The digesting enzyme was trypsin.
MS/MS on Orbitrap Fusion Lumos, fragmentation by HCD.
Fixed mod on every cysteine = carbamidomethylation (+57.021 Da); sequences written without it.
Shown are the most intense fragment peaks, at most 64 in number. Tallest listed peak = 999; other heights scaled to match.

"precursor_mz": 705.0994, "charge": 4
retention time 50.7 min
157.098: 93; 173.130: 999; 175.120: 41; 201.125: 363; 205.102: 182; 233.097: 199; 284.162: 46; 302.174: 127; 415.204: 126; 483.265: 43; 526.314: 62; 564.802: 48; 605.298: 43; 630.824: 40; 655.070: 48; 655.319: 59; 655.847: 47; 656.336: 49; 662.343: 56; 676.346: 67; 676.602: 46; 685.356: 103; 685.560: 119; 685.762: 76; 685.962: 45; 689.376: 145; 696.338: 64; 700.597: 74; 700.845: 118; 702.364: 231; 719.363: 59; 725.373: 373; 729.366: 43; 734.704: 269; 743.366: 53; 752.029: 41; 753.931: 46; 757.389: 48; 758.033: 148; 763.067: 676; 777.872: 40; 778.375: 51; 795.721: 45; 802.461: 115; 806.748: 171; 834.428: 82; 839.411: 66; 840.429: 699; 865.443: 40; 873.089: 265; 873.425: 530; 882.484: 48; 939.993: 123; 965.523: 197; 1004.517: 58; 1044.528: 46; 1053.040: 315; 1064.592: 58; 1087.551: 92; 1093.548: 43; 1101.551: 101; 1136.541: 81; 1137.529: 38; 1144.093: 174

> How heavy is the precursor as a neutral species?
First m/z − 1.00728, then × 4: 2816.368 Da.

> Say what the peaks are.
175.120 -> y1; 526.314 -> y4; 689.376 -> y5; 802.461 -> y6; 965.523 -> y7; 483.265 -> y7^2+; 1064.592 -> y8; 753.931 -> y12^2+; 882.484 -> y14^2+; 939.993 -> y15^2+; 1004.517 -> y16^2+; 1053.040 -> y17^2+; 702.364 -> y17^3+; 1136.541 -> y18^2+; 758.033 -> y18^3+; 795.721 -> y19^3+; 839.411 -> y20^3+; 873.089 -> y21^3+; 655.070 -> y21^4+; 201.125 -> b2; 302.174 -> b3; 1044.528 -> y17-NH3^2+; 1087.551 -> y18-H3PO4^2+; 1144.093 -> y19-H3PO4^2+; 284.162 -> b3-H2O; 415.204 -> b4-H2O; 1137.529 -> b19-H2O^2+; 173.130 -> a2; 700.597 -> prec-H2O^4+; 700.845 -> prec-NH3^4+; 205.102 -> int(TM-CO); 233.097 -> int(TM); 655.319 -> y21^4+ M+1; 873.425 -> y21^3+ M+1

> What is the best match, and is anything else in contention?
{"TVTMIS(+79.97)PEDEQKGEKVYLYTHLR": "high, 99%"}